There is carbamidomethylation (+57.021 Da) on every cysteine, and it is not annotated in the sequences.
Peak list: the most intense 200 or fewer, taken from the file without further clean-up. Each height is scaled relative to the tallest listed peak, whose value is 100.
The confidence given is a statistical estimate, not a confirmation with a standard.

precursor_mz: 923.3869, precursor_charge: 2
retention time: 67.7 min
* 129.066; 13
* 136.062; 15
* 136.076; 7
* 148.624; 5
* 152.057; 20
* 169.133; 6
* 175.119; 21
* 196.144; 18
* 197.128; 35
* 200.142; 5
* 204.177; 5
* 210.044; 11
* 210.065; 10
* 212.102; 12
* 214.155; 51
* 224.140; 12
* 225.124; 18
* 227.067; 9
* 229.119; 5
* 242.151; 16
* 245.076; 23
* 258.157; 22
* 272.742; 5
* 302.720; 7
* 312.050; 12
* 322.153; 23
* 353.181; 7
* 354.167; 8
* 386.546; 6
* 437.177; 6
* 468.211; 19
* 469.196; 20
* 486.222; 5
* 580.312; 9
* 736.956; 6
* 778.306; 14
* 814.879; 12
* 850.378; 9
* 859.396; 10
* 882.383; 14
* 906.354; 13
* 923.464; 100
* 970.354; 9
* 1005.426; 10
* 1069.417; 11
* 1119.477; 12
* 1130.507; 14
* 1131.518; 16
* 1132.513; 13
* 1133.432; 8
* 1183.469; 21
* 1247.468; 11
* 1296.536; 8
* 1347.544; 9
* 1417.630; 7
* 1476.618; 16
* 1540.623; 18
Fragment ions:
  136.08 imm Y
  175.12 y1
  214.16 a2
  224.14 b2-H2O
  225.12 b2-NH3
  242.15 b2
  258.16 y2-CH4SO
  322.15 y2
  353.18 b3-H2O
  354.17 b3-NH3
  437.18 y3
  468.21 b4-H2O
  469.20 b4-NH3
  486.22 b4
  778.31 y6-CH4SO
  859.40 b7-NH3
  970.35 y7
  1133.43 y8
  1183.47 y9-CH4SO
  1247.47 y9
  1540.62 y12-CH4SO
Proposed sequence: QIEDLNYQM(+15.99)EEDM(+15.99)R 0.99
Modified residues: oxidation on M9 and oxidation on M13; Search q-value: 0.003; Protein: Intermediate filament protein ifa-4 (ifa-4, P90900); Protein positions: 355-368; Protein's organism: Caenorhabditis elegans; Measured neutral mass: 1844.759 Da; Order taken from the database: Q1-I2, E3-D4, Q8-E11

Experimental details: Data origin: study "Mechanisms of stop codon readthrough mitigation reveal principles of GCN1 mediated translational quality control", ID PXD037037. Organisms in this study: Caenorhabditis elegans and Homo sapiens. Protein digestion was performed with trypsin. Acquired on Q Exactive HF with HCD.